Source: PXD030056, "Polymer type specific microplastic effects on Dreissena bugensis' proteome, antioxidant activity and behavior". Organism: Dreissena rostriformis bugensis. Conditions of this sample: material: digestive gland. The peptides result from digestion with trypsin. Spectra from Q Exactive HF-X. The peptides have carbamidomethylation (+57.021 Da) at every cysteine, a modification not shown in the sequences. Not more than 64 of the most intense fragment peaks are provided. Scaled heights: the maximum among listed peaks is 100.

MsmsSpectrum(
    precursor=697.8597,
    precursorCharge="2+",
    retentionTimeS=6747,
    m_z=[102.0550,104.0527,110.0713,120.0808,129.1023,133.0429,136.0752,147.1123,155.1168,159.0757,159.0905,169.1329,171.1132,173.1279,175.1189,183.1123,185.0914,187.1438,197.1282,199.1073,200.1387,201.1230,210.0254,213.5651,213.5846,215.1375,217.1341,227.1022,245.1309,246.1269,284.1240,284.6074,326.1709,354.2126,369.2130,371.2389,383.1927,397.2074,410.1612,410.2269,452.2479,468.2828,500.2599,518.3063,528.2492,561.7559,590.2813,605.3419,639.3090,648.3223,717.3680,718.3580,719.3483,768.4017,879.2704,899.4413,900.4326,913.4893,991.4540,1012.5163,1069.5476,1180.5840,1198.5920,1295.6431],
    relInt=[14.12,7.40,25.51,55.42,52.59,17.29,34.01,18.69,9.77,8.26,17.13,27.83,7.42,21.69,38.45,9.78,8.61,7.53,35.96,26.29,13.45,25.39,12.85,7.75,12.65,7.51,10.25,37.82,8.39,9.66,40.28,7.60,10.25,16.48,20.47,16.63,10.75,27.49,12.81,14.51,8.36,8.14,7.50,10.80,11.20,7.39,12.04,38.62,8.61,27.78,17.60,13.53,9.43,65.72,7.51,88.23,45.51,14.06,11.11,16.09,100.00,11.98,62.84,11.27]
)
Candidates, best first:
1. VPEGLMYSFPVR - high
Mods: none
Theoretical neutral mass: 1393.7064 Da
Backbone bonds with an ion: 10 of 11
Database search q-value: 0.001
Termini: one end was not made by the enzyme
Peak identities:
175.1189 → y1
371.2389 → y3
518.3063 → y4
605.3419 → y5
768.4017 → y6
899.4413 → y7
1012.5163 → y8
1069.5476 → y9
1198.5920 → y10
1295.6431 → y11
648.3223 → y11++
197.1282 → b2
326.1709 → b3
383.1927 → b4
354.2126 → y3-NH3
1180.5840 → y10-H2O
169.1329 → a2
171.1132 → internal GL
199.1073 → internal PE-CO
227.1022 → internal PE
245.1309 → internal LM
284.1240 → internal PEG
397.2074 → internal PEGL
528.2492 → internal PEGLM
102.0550 → Imm-E
104.0527 → Imm-M
120.0808 → Imm-F
136.0752 → Imm-Y